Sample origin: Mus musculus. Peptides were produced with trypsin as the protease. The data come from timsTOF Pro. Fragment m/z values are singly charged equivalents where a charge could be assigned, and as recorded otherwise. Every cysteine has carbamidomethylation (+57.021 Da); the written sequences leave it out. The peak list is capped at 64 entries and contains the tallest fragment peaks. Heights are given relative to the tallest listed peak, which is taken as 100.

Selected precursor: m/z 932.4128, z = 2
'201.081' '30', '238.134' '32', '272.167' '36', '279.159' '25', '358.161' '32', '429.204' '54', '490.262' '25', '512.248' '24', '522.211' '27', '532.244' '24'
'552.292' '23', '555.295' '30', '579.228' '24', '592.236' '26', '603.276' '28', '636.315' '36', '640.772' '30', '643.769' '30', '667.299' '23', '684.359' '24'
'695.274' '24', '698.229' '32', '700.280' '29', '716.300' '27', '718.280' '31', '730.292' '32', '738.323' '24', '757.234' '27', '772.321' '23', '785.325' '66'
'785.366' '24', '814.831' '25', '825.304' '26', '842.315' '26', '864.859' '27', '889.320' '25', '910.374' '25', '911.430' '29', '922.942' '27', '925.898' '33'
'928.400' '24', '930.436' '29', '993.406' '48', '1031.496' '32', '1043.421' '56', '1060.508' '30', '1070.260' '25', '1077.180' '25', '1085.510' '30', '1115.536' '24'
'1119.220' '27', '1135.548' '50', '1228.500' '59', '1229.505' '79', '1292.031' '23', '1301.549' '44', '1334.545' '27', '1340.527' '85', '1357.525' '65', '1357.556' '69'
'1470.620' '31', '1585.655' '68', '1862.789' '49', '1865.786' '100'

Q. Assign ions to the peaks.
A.
636.315: y5
512.248: b4
928.400: b7 +QCQ
1043.421: b8 +D
522.211: b8(2+)
579.228: b9(2+) +N
1228.500: b10 +A
1357.556: b11 +E
1470.620: b12 +L
1585.655: b13 +D
1334.545: y11-H2O
910.374: b7-H2O
1340.527: b11-NH3
358.161: int ELD
1229.505: b10 iso1

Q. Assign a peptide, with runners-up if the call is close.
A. RPEEQCQDNAELDFI
Probability correct: 0.99

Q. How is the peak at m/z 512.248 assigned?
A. Peak at m/z 512.248, assigned b4: the first 4 residues (RPEE), charge 1+.